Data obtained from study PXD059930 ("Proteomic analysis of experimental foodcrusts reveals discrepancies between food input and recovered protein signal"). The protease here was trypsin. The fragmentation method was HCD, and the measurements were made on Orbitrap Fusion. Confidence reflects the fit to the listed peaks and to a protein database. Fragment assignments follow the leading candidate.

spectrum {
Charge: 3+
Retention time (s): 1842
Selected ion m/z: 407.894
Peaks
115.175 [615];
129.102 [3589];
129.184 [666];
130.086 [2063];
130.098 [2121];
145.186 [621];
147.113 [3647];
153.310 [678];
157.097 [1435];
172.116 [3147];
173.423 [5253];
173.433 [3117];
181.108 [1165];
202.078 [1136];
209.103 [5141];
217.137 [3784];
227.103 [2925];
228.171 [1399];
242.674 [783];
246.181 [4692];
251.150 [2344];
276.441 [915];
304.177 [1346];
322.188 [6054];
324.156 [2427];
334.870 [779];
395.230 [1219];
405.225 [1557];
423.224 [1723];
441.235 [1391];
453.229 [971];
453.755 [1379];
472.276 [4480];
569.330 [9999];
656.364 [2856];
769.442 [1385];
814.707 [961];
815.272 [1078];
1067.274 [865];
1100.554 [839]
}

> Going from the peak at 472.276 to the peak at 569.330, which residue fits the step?
Taking the difference yields 97.054, in agreement with proline (P), residue mass 97.053.

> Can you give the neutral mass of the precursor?
First m/z − 1.00728, then × 3: 1220.660 Da.

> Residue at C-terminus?
Lysine [K].

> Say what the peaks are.
569.330: y5; 322.188: int(LAH); 246.181: y2; 472.276: y4; 217.137: a2; 147.113: y1; 129.102: y1-18; 656.364: y6; 324.156: int(PPE); 130.086: y1-17; 423.224: int(PPEV); 228.171: y2-18; 769.442: y7; 453.755: y8^2+; 395.230: int(LSPP); 453.229: b4

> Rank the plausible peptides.
MLAHLSPPEVK
Certainty: very strong, 99%

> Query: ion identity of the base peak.
m/z 569.330: y5, the last 5 residues (PPEVK), charge 1+.

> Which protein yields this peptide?
ATP-dependent 6-phosphofructokinase (pfkmb, A0A1S3LCK1, Salmo salar), residues 385 to 395.